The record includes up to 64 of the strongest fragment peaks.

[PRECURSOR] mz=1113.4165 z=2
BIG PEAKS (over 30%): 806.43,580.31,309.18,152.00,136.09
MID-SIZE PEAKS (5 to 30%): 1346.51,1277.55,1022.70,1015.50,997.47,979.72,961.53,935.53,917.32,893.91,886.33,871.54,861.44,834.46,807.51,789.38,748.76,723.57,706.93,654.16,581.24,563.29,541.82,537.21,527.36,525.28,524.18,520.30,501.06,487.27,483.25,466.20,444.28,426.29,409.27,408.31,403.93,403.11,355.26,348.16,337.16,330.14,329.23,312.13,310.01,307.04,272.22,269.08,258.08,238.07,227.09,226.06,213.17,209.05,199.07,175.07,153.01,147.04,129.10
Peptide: EPGAEAES(+79.97)GS(+79.97)ESEPEPGPGPR
Match probability: 0.85
Close rivals: EPGAEAES(+79.97)GSES(+79.97)EPEPGPGPR, 0.10
These differ only in where the modification sits.
Chemical formula: C84H130N24O43P2
Theoretical neutral mass: 2224.8199 Da
Mass error: -0.6 ppm
Bonds covered: 10 of 20
Neutral mass: 2224.818 Da
Assignments for the first candidate:
175.07 → y1
199.07 → a2
209.05 → b2-H2O
227.09 → b2
272.22 → y2
312.13 → y3-NH3
329.23 → y3
337.16 → b4-H2O
355.26 → b4
408.31 → y4-H2O
409.27 → y4-NH3
426.29 → y4
466.20 → b5-H2O or y5-NH3
483.25 → y5
527.36 → a6
537.21 → b6-H2O
563.29 → y6-NH3
580.31 → y6
581.24 → y6 iso1
789.38 → y8-NH3
806.43 → y8
807.51 → y8 iso1
935.53 → y9
1277.55 → y13-H3PO4

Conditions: Species of origin: Mus musculus. The peptides were measured on Orbitrap Fusion Lumos. Fragment masses are of low resolution, good to about 0.5 m/z.